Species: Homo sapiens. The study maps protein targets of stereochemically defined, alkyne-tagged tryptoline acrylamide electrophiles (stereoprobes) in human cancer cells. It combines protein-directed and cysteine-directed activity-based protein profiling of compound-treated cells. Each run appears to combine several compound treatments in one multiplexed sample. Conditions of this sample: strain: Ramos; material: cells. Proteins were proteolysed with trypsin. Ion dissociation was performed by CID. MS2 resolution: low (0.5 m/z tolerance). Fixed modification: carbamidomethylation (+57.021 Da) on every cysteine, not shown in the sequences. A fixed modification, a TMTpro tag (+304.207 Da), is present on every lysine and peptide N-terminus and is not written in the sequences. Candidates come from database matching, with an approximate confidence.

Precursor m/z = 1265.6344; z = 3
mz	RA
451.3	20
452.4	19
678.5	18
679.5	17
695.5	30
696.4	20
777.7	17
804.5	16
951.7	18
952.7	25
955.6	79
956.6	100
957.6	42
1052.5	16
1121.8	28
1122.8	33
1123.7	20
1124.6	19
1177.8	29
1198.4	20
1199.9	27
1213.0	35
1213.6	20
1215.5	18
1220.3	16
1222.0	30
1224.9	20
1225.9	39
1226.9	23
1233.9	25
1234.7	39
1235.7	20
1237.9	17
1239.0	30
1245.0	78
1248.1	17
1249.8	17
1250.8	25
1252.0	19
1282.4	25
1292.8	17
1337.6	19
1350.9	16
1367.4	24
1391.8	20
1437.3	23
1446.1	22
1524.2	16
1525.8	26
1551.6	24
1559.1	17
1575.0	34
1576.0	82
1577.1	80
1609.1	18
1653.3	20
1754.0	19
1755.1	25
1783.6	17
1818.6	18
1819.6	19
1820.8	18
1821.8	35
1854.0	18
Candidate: YLNPLQTDAAEN[Deamidated]NVCDINSVHGLFATGTIEGR (15%); alternatively YLNPLQTDAAENN[Deamidated]VCDINSVHGLFATGTIEGR (15%); alternatively YLNPLQTDAAENNVCDIN[Deamidated]SVHGLFATGTIEGR (10%)
Matched peaks (first sequence):
m/z 695.5: b3
m/z 804.5: y8
m/z 951.7: y9
m/z 1121.8: y11
m/z 1237.9: y23++
m/z 1249.8: b8
m/z 1292.8: a9
m/z 1337.6: b21++
m/z 1391.8: b10
m/z 1446.1: y27++